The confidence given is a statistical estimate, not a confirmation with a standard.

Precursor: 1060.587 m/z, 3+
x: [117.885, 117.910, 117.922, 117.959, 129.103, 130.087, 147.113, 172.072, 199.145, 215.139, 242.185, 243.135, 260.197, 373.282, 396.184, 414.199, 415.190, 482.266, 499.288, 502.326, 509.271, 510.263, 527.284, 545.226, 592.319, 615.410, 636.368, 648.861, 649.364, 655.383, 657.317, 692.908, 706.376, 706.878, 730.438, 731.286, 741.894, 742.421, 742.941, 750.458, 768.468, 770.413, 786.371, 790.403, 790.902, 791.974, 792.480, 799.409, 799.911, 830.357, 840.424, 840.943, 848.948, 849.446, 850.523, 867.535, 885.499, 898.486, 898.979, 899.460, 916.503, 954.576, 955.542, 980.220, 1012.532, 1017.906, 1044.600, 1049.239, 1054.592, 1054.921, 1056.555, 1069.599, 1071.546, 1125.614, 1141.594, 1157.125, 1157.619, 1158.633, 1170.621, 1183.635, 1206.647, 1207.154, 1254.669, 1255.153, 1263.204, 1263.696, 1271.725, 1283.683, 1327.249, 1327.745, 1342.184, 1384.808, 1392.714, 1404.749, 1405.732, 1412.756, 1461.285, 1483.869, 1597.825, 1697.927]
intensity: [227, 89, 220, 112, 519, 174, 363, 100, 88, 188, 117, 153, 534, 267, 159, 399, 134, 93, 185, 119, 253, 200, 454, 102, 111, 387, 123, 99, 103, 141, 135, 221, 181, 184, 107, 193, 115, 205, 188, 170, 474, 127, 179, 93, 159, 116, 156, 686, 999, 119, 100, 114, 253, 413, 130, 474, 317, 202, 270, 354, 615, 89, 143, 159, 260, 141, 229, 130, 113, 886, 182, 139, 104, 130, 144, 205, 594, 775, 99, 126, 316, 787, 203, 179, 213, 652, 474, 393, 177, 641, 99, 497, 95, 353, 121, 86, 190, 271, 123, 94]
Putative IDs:
1. ELGNIKIVSDNLDADVVLINKGEDLEILK - 0.99
Modifications: none
Molecular formula: C140H239N35O48
Calculated mass: 3178.7337 Da
Intensity explained: 69%
Bonds covered: 25 of 28
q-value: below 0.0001
Neutral mass: 3178.739 Da
Peaks accounted for:
- 147.113: y1
- 260.197: y2
- 373.282: y3
- 502.326: y4
- 615.410: y5
- 730.438: y6
- 916.503: y8
- 1044.600: y9
- 1158.633: y10
- 1271.725: y11
- 636.368: y11²⁺
- 1384.808: y12
- 692.908: y12²⁺
- 1483.869: y13
- 791.974: y14²⁺
- 1157.125: y21²⁺
- 1206.647: y22²⁺
- 1263.204: y23²⁺
- 1327.249: y24²⁺
- 243.135: b2
- 414.199: b4
- 527.284: b5
- 655.383: b6
- 768.468: b7
- 867.535: b8
- 954.576: b9
- 1069.599: b10
- 1183.635: b11
- 592.319: b11²⁺
- 648.861: b12²⁺
- 706.376: b13²⁺
- 741.894: b14²⁺
- 1597.825: b15
- 799.409: b15²⁺
- 848.948: b16²⁺
- 898.486: b17²⁺
- 129.103: y1-H2O
- 130.087: y1-NH3
- 242.185: y2-H2O
- 899.460: y8-NH3
- 1141.594: y10-NH3
- 1254.669: y23-NH3²⁺
- 396.184: b4-H2O
- 509.271: b5-H2O
- 510.263: b5-NH3
- 750.458: b7-H2O
- 790.403: b15-H2O²⁺
- 790.902: b15-NH3²⁺
- 840.424: b16-NH3²⁺
- 215.139: a2
- 499.288: a5
- 1054.592: p-H2O³⁺
- 1054.921: p-NH3³⁺
- 172.072: internal GN
- 199.145: internal VV
- 649.364: b12²⁺+i
- 706.878: b13²⁺+i
- 792.480: y14²⁺+i
- 799.911: b15²⁺+i
- 849.446: b16²⁺+i
- 1207.154: y22²⁺+i

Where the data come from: The study's record names Nitratidesulfovibrio vulgaris str. Hildenborough and Methanococcus maripaludis S2. Digestion: trypsin. The instrument was Orbitrap Exploris 480, and the fragmentation method was HCD.